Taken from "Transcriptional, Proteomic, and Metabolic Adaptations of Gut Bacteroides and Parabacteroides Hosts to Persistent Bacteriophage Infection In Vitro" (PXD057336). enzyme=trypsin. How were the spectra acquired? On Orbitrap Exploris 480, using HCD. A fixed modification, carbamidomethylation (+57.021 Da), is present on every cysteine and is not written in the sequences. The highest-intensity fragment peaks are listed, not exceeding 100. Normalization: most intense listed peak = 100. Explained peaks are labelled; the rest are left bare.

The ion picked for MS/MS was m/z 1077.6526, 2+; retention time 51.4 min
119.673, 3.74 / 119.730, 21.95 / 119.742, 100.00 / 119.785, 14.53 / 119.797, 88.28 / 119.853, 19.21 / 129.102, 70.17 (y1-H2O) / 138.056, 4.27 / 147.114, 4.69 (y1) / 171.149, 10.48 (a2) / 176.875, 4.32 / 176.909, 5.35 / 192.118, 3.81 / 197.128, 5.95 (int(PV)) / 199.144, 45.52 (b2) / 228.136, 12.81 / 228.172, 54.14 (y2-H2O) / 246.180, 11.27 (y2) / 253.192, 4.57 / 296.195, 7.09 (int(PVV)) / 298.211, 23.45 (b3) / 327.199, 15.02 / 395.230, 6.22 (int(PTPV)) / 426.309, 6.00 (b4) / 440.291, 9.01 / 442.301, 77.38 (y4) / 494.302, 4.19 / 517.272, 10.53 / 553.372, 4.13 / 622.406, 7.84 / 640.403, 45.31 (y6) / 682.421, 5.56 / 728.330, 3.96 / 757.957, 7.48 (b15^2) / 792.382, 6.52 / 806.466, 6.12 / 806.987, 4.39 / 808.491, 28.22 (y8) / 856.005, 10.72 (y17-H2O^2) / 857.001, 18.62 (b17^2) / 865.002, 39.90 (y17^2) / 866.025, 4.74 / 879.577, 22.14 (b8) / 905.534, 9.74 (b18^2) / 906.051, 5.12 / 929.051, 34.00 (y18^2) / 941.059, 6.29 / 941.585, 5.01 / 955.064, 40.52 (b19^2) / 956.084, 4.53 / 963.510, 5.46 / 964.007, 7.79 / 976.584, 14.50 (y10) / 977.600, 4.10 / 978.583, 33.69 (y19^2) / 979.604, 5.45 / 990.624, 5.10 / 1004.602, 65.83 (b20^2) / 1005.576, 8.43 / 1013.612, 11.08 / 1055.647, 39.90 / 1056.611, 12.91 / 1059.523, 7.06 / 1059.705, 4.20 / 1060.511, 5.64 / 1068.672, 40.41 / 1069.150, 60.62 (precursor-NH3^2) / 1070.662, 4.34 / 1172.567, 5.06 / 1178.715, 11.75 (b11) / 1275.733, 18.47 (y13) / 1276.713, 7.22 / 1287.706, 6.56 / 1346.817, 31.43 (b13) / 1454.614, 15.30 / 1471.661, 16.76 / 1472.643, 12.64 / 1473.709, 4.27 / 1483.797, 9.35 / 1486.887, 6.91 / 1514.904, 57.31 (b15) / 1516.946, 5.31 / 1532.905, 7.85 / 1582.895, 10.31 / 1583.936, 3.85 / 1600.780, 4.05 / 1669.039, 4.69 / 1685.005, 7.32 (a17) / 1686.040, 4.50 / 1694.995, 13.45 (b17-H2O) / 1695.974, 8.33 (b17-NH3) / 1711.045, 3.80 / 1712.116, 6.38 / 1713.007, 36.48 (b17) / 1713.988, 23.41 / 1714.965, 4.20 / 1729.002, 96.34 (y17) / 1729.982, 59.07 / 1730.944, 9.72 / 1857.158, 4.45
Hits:
  VVVKPVTRPTTPAPAPTPVVK [secure]
Mods: none; Molecular formula: C100H172N26O26; Backbone bonds with an ion: 11 of 20; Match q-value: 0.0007; Protein match: Biotin carboxyl carrier protein of acetyl-CoA carboxylase (DWX27_04510, A0A412PGY8); Protein positions: 44-64; Precursor neutral mass: 2153.291 Da; Order taken from the database: P5-R8, P9-T11, P12-A13, P14-A15, P16-T17